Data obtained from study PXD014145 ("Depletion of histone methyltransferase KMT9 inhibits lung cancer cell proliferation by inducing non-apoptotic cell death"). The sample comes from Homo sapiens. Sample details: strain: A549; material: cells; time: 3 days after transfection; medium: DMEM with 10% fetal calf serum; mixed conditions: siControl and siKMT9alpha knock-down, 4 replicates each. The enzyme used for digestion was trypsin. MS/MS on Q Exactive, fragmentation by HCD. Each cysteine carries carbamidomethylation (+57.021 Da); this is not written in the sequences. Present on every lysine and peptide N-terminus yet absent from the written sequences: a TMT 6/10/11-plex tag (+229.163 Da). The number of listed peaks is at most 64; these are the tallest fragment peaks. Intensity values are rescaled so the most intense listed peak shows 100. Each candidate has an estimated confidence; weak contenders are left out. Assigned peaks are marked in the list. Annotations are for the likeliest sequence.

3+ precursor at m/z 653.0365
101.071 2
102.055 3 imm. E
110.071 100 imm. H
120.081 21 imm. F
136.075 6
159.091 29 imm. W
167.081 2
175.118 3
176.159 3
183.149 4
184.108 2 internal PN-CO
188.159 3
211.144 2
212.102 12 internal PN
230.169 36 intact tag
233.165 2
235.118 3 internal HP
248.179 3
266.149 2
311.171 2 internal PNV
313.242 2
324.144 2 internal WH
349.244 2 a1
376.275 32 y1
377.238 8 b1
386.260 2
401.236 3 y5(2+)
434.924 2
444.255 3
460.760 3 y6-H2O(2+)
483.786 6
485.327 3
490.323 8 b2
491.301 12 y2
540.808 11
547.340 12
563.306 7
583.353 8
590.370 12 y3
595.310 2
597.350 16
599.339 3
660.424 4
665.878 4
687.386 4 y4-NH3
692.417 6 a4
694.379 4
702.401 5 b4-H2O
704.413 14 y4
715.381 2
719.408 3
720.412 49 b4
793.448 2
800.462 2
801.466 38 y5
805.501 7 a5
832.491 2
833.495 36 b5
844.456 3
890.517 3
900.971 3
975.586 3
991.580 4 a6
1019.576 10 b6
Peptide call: FITEIWHPNVDK
Confidence: 99%
Modified residues: only the fixed ones; Molecular formula: C87[13C]8H143N19[15N]2O23; Calculated monoisotopic mass: 1956.0875 Da; Matched intensity: 76%; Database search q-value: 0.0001; Protein: Ubiquitin-conjugating enzyme E2 G1 (UBE2G1, P62253); Position in protein: 74-85; Species: Homo sapiens; Precursor neutral mass: 1956.088 Da